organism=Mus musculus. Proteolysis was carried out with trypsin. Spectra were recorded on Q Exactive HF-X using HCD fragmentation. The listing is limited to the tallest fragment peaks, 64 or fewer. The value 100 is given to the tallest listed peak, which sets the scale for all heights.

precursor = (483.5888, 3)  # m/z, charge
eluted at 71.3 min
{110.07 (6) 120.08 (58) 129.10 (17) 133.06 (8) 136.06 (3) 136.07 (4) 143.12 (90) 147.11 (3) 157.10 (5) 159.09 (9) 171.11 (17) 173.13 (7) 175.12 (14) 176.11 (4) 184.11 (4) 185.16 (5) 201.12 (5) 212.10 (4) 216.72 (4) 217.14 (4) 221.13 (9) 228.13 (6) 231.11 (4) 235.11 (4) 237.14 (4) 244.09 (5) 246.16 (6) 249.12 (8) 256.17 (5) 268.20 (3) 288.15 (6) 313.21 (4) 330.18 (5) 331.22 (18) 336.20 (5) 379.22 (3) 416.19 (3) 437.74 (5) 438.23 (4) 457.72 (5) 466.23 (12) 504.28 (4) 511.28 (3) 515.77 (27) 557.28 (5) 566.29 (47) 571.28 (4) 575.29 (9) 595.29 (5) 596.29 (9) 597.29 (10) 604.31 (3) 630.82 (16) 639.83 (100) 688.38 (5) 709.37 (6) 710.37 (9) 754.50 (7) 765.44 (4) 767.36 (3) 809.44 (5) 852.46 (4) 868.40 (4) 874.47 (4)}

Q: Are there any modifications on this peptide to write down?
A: The answer is no.

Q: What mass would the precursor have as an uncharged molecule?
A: 1447.745 Da = 3 × (m/z − 1.00728).

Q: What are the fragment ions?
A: 175.12 (y1+), 331.22 (y2+), 575.29 (y4+), 288.15 (y4++), 466.23 (y7++), 515.77 (y8++), 566.29 (y9++), 639.83 (y10++), 171.11 (b2+), 874.47 (b8+), 313.21 (y2-H2O+), 557.28 (y4-H2O+), 457.72 (y7-NH3++), 630.82 (y10-H2O++), 143.12 (a2+), 173.13 (internal TV-CO), 201.12 (internal TV), 221.13 (internal FT-CO), 228.13 (internal VQ), 231.11 (internal FT-H2O), 249.12 (internal FT), 120.08 (Imm-F)

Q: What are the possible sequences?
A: {"GIFTVQIDEDRR": 0.99}